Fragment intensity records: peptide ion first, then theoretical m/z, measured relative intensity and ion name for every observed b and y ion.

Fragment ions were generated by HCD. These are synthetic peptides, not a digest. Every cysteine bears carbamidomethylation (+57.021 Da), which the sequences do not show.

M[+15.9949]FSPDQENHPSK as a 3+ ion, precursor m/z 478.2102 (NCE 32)
147.11	19	y1
234.14	21	y2
234.63	5	y4^2
291.65	7	y5^2
295.11	40	b2
331.20	100	y3
356.17	2	y6^2
382.14	17	b3
420.20	8	y7^2
468.26	10	y4
477.72	12	y8^2
479.20	1	b4
526.24	92	y9^2
569.76	38	y10^2
582.30	21	y5
594.22	3	b5
643.29	3	y11^2
711.34	20	y6
722.28	5	b6
839.40	14	y7
954.43	21	y8
965.37	2	b8
1051.48	7	y9

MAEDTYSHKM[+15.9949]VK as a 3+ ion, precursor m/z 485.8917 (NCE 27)
147.11	2	y1
203.08	13	b2
373.20	1	y6^2
393.22	2	y3
454.74	1	y7^2
505.26	9	y8^2
521.31	2	y4
562.77	14	y9^2
627.30	56	y10^2
658.37	2	y5
662.81	100	y11^2
745.40	3	y6
908.47	2	y7

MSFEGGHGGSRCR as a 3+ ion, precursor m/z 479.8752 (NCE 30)
175.12	7	y1
219.08	10	b2
346.67	3	y6^2
415.20	3	y7^2
443.71	5	y8^2
472.22	51	y9^2
536.74	51	y10^2
610.27	73	y11^2
653.79	100	y12^2

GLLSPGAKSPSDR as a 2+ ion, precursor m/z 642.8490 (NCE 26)
171.11	7	b2
175.12	16	y1
284.20	20	b3
371.23	23	b4
457.74	100	y9^2
468.28	1	b5
474.23	7	y4
501.25	57	y10^2
557.80	31	y11^2
561.26	13	y5
596.34	2	b7
689.36	9	y6
724.44	1	b8
760.39	2	y7
811.47	4	b9
817.42	8	y8
914.47	78	y9
1001.50	24	y10
1110.58	9	b12
1114.59	5	y11

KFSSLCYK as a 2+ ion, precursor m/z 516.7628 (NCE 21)
147.11	7	y1
276.17	15	b2
310.18	5	y2
363.20	2	b3
452.72	2	y7^2
470.21	6	y3
563.32	2	b5
583.29	3	y4
670.32	8	y5
723.35	5	b6
757.35	69	y6
886.41	9	b7
904.42	100	y7

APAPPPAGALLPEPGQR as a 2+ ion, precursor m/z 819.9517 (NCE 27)
169.10	4	b2
240.13	2	b3
337.19	5	b4
434.24	2	b5
457.25	6	y4
603.34	3	y12^2
651.86	18	y13^2
683.35	6	y6
700.39	100	y14^2
735.91	5	y15^2
784.43	2	y16^2
796.43	2	y7
956.56	2	b11
1205.66	5	y12
1302.72	13	y13
1399.77	2	y14
1470.81	3	y15

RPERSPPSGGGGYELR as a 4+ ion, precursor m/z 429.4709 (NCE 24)
175.12	6	y1
288.20	22	y2
290.66	12	y4^2
313.67	1	b5^2
319.17	3	y5^2
341.18	5	b10^3
347.68	4	y6^2
360.18	3	b11^3
362.20	2	b6^2
376.19	2	y7^2
379.19	2	b12^3
417.25	57	y3
454.24	8	b8^2
482.75	24	b9^2
511.26	33	b10^2
539.77	38	b11^2
568.28	100	b12^2
580.31	16	y4
637.33	9	y5
649.82	17	b13^2
694.35	5	y6
714.34	2	b14^2
751.37	1	y7
808.39	1	y8

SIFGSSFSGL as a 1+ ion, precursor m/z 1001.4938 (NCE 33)
132.10	21	y1
189.12	22	y2
201.12	100	b2
276.16	60	y3
348.19	41	b3
405.21	71	b4
423.22	25	y4
492.25	34	b5
510.26	8	y5
579.28	13	b6
654.31	8	y7
801.38	21	y8

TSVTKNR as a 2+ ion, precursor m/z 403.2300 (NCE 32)
175.12	35	y1
189.09	23	b2
259.66	8	y4^2
289.16	13	y2
309.19	12	y5^2
352.71	15	y6^2
417.26	31	y3
518.30	100	y4
617.37	44	y5
704.40	18	y6